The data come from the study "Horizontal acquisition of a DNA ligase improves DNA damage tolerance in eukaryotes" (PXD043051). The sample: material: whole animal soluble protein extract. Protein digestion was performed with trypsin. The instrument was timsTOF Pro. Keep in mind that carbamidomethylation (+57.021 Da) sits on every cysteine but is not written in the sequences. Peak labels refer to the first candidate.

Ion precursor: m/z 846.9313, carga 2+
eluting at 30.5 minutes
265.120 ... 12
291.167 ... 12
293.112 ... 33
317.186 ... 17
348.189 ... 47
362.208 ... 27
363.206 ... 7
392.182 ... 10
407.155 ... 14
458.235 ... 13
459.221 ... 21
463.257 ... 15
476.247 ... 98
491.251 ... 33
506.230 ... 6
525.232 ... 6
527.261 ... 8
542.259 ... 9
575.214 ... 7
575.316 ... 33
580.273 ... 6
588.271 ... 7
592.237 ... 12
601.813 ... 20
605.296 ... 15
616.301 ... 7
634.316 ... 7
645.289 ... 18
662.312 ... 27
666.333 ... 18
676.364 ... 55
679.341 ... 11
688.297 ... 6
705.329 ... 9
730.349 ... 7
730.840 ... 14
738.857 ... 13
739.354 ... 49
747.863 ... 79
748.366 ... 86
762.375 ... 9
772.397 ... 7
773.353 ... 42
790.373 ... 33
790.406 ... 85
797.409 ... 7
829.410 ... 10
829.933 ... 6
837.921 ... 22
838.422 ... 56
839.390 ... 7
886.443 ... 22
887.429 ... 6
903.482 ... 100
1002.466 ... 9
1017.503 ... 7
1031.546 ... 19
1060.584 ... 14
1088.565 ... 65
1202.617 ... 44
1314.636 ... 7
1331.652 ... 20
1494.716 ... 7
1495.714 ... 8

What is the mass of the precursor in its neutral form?
1691.848 Da, which is the difference m/z − 1.00728 multiplied by 2.

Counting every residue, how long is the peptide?
The peptide has 16 residues.

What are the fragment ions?
mz,ion
265.120,int. YE-CO
291.167,y3
293.112,int. YE
348.189,y4
362.208,b3
392.182,int. VYE
407.155,int. YEN
458.235,y5-H2O
459.221,y5-NH3
463.257,a4
476.247,y5
491.251,b4
575.316,y6
588.271,b5-NH3
601.813,y12^2
605.296,b5
645.289,b6-NH3
662.312,b6
666.333,y13^2
676.364,y7
738.857,y14-H2O^2
739.354,y14-NH3^2
747.863,y14^2
748.366,y14^2 isotope
762.375,a7
772.397,y8-H2O
773.353,b7-NH3
790.373,b7
790.406,y8
837.921,precursor-H2O^2
838.422,precursor-NH3^2
886.443,b8-NH3
903.482,y9
1017.503,b9
1031.546,y10
1088.565,y11
1202.617,y12
1314.636,y13-NH3
1331.652,y13
1494.716,y14
1495.714,y14 isotope

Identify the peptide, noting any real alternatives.
VVYENGQLNTVQGSGK, probability 0.99

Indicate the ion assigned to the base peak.
It is y9 at m/z 903.482: the last 9 residues (LNTVQGSGK), charge 1+.

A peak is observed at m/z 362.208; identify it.
m/z 362.208 = b3; the first 3 residues (VVY), charge 1+.